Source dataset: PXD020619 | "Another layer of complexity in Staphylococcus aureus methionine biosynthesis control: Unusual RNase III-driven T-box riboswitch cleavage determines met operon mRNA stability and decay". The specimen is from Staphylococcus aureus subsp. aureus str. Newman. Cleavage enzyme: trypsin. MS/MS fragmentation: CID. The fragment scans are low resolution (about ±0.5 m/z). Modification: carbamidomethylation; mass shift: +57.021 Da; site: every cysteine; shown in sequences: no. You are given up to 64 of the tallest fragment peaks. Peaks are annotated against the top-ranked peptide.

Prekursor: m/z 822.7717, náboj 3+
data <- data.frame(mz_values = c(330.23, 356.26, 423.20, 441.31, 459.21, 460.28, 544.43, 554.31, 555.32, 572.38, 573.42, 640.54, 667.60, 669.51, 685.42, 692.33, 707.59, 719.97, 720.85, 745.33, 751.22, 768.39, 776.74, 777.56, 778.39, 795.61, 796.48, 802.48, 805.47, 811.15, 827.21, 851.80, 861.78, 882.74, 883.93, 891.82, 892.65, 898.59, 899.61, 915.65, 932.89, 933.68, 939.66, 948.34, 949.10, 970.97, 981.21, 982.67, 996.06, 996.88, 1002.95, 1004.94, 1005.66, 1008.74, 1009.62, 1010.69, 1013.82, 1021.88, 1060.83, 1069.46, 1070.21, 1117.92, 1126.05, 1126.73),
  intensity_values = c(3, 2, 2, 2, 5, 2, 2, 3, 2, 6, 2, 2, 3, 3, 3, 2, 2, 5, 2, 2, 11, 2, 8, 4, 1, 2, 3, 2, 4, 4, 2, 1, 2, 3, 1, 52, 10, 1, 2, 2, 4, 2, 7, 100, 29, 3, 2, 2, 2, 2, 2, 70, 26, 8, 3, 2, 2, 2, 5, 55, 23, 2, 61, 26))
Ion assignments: 948.34 is y(16)(2+), 1004.94 is y(17)(2+), 1126.05 is y(19)(2+), 1069.46 is y(18)(2+), 891.82 is y(15)(2+), 751.22 is y(19)(3+) or y(6)-NH3, 776.74 is y(13)(2+), 572.38 is b(5), 459.21 is b(4), 554.31 is b(5)-H2O, 685.42 is b(6), 669.51 is y(11)(2+), 796.48 is b(7)-H2O, 330.23 is b(3), 441.31 is b(4)-H2O, 573.42 is b(5) isotope, 460.28 is b(4) isotope
Candidate: SELEIIETLTEVVNQIIHEEK
Match confidence: confident, 99%
Not ruled out: none
PTMs: none | Calculated mass: 2465.2901 Da | Explained intensity: 64% | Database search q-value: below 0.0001 | Protein: Protein-arginine kinase (mcsB, A0A0H3KEK5) | Taxon: Staphylococcus aureus | Measured neutral mass: 2465.293 Da